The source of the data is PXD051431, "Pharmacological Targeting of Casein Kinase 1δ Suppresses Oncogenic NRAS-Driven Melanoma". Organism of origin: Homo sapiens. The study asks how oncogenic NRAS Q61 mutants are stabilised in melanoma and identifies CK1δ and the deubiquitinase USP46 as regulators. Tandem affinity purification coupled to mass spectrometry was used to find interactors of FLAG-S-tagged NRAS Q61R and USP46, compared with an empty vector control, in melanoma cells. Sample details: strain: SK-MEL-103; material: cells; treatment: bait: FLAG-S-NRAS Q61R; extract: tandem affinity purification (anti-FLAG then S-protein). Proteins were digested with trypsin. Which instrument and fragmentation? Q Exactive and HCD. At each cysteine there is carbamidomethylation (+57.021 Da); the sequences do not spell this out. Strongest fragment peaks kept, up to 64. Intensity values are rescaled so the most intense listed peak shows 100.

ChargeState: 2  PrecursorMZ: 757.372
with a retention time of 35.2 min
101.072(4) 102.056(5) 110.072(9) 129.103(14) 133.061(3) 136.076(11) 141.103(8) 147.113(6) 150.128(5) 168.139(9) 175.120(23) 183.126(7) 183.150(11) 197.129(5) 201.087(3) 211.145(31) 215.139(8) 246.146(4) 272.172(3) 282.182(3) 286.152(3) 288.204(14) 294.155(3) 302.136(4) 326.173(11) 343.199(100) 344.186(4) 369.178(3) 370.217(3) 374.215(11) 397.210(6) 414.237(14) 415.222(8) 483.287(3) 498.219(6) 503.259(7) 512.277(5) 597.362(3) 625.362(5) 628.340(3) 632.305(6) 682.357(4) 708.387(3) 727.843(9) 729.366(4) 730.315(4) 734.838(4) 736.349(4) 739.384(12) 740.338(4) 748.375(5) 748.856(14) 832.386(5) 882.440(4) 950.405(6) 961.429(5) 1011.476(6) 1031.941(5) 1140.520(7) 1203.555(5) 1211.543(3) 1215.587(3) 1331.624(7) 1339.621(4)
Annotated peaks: [(101.07, "Imm-Q"), (102.06, "Imm-E"), (175.12, "y1"), (183.13, "b1"), (286.15, "y2-NH3"), (294.16, "b2-NH3"), (374.22, "y3"), (503.26, "y4"), (632.31, "y5"), (682.36, "b5"), (748.38, "prec-H2O++"), (748.86, "prec-NH3++"), (832.39, "y7"), (882.44, "b7"), (961.43, "y8"), (1011.48, "b8"), (1140.52, "b9"), (1203.56, "y10"), (1211.54, "b10"), (1331.62, "y11"), (1339.62, "b11")]
Plausible peptides:
1. [Delta:H(2)C(2)]-RQLEEAEEEAQR (prob. 85%)
2. other (prob. 15%)
Theoretical neutral mass: 1512.7168 Da
Intensity explained: 26%
Bonds covered: 9 of 11
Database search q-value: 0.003
Protein: Myosin-9 (MYH9, P35579)
Residues: 1877-1888
Protein's organism: Homo sapiens